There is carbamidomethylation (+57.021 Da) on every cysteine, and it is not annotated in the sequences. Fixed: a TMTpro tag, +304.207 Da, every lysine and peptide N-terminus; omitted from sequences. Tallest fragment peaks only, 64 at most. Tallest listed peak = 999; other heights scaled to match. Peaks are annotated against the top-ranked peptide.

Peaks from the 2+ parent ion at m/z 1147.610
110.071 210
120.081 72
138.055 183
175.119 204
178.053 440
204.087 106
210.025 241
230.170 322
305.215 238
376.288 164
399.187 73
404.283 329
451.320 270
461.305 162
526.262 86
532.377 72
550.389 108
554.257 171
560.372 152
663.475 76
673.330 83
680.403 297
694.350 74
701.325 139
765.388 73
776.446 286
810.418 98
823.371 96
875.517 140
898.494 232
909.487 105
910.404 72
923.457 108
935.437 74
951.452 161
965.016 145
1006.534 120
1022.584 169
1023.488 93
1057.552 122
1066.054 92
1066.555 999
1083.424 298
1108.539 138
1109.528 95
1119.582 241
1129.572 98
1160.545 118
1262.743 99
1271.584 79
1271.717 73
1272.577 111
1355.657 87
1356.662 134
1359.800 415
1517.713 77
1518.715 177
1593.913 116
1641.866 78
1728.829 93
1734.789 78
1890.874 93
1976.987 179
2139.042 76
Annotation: {"451.32": "y1+", "1271.72": "y8+", "823.37": "b4+", "910.40": "b5+", "1023.49": "b6+", "1160.55": "b7+", "110.07": "imm. H", "305.22": "tag ion"}
Assignment: GCWDSIHVVEVQEK (very likely, 90%)
Chemical formula: C89[13C]14H162N22[15N]4O30S | Calculated monoisotopic mass: 2293.2022 Da | Share of listed intensity explained: 11% | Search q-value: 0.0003 | Protein match: F-actin-capping protein subunit beta (Capzb, P47757) | Position in protein: 146-159 | Taxon: Mus musculus

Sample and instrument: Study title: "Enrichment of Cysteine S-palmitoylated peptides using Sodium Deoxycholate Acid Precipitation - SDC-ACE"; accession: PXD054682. The study's record names Acyrthosiphon pisum and Mus musculus. Sample conditions: material: tissue membrane protein fraction (pooled TMT mix of six tissues); tmt channels: kidney, heart, brain, liver, brown adipose tissue, white adipose tissue (2 replicates each), tissue mixture; extract: SDC-ACE enriched de-palmitoylated peptides; method: TMTpro labelling, high pH RP fractionation, Orbitrap Exploris 480, HCD; fraction: high pH fraction 05. Proteins were digested with trypsin. Fragmentation | HCD.